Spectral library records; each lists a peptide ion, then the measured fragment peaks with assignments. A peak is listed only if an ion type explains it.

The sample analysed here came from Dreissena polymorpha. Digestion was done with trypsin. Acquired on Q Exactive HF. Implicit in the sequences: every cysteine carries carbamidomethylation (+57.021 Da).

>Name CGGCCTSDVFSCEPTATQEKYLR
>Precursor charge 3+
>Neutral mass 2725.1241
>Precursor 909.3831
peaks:
190.065	31 = a2,
218.060	130 = b2,
248.069	31 = int(SC),
275.081	233 = b3,
290.080	40 = int(CE),
302.136	29 = int(SDV),
407.117	37 = a4,
435.112	152 = b4,
451.268	120 = y3,
555.303	35 = y9++,
579.362	97 = y4,
603.829	249 = y10++,
708.402	83 = y5,
836.463	100 = y6,
865.416	87 = y14++,
898.254	165 = b8,
937.514	251 = y7,
997.318	107 = b9,
1008.543	124 = y8,
1109.589	149 = y9,
1188.652	38 = y10-H2O,
1206.646	999 = y10,
1335.691	141 = y11,
1495.726	90 = y12,
1582.751	192 = y13,
1729.837	95 = y14
Conf.: 99%

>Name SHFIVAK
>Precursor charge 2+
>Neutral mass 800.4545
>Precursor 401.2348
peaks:
60.045	41 = a1,
72.081	396 = immonium V,
84.081	637 = immonium K-NH3,
86.097	962 = immonium L/I,
101.107	40 = immonium K,
110.071	136 = immonium H,
120.081	48 = immonium F,
129.102	999 = y1-H2O,
130.086	313 = y1-NH3,
147.113	399 = y1,
197.102	108 = a2,
200.141	40 = y2-H2O,
207.088	37 = b2-H2O,
218.150	197 = y2,
225.099	504 = b2,
317.219	56 = y3,
357.718	42 = y6++,
372.168	322 = b3,
485.251	55 = b4,
577.366	107 = y5,
584.321	51 = b5
Conf.: 99%